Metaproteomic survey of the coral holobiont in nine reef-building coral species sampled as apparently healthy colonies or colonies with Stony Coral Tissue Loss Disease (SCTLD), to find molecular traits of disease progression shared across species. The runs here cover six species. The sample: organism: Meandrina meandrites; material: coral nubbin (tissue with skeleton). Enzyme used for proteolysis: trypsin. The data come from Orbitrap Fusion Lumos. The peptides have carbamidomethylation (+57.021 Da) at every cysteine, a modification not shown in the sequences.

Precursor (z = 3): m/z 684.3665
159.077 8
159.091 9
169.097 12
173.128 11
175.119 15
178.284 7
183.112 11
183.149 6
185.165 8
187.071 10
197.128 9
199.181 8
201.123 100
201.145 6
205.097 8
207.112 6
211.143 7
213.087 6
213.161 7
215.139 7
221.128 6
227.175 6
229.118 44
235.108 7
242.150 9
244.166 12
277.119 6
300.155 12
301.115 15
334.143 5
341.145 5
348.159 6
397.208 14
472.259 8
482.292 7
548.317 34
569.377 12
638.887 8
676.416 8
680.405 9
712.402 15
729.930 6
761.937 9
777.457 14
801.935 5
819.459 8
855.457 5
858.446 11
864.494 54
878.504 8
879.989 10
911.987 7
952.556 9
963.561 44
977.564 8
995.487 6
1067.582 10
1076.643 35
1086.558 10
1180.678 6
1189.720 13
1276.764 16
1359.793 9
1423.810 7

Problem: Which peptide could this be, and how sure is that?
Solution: DLANDVM[Oxidation]SLLVSTKPYIR
Confidence: confident, 99%

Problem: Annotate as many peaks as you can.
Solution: 201.123 -> a2, 864.494 -> y7, 963.561 -> y8, 229.118 -> b2, 1076.643 -> y9, 548.317 -> y4, 1276.764 -> y11, 301.115 -> internal AND, 712.402 -> y12++, 175.119 -> y1, 777.457 -> y6, 1189.720 -> y10, 300.155 -> b3, 879.989 -> y16-CH4SO++, 1359.793 -> y12-CH4SO, 761.937 -> y13++, 680.405 -> y12-CH4SO++, 185.165 -> internal LV-CO, 819.459 -> y14++, 676.416 -> y5, 638.887 -> y11++, 199.181 -> internal LL-CO, 482.292 -> y8++, 911.987 -> y16++, 213.161 -> internal LV, 1423.810 -> y12, 348.159 -> internal M[Oxidation]SL, 227.175 -> internal LL, 334.143 -> internal VM[Oxidation]S